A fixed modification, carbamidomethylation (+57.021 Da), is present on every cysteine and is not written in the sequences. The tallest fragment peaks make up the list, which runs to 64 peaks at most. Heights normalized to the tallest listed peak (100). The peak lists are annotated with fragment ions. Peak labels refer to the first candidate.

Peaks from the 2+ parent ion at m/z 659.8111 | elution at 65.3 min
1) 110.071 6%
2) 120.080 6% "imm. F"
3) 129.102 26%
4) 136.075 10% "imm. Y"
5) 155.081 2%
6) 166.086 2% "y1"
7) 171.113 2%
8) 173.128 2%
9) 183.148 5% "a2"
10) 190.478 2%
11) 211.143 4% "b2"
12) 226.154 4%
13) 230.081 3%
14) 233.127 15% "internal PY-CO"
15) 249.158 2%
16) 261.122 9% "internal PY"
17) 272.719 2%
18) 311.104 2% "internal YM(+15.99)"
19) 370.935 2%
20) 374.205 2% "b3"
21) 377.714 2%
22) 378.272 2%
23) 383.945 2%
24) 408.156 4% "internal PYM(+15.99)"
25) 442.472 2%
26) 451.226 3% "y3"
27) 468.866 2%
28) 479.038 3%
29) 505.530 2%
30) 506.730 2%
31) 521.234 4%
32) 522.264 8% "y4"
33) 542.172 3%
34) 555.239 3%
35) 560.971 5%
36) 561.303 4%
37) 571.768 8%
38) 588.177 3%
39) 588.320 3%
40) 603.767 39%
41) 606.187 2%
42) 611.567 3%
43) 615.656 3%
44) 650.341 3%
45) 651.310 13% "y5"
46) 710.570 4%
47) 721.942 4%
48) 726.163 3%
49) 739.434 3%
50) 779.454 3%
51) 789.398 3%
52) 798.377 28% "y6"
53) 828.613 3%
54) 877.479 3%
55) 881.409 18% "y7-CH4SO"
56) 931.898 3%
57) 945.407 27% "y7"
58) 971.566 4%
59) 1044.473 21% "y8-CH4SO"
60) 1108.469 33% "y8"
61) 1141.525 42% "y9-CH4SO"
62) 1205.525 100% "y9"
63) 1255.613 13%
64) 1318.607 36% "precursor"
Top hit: IPYM(+15.99)FEAREF
Estimated confidence: high
Modified residues: oxidation on M4; Elemental formula: C62H87N13O17S; Calculated mass: 1317.6064 Da; Cleavages seen: 8 of 9; Observed mass: 1317.608 Da

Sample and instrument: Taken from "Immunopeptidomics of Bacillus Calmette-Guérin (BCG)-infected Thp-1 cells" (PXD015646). Sample conditions: organism: Homo sapiens infected with Mycobacterium bovis BCG; strain: THP-1; material: macrophage-like cells (PMA-differentiated); treatment: infection with BCG-GFP; extract: HLA class I-bound peptides (W6/32 immunoprecipitation); fraction: pooled even HPLC fractions. Note that the peptides were measured with no protease digestion. Source instrument: Orbitrap Fusion Lumos.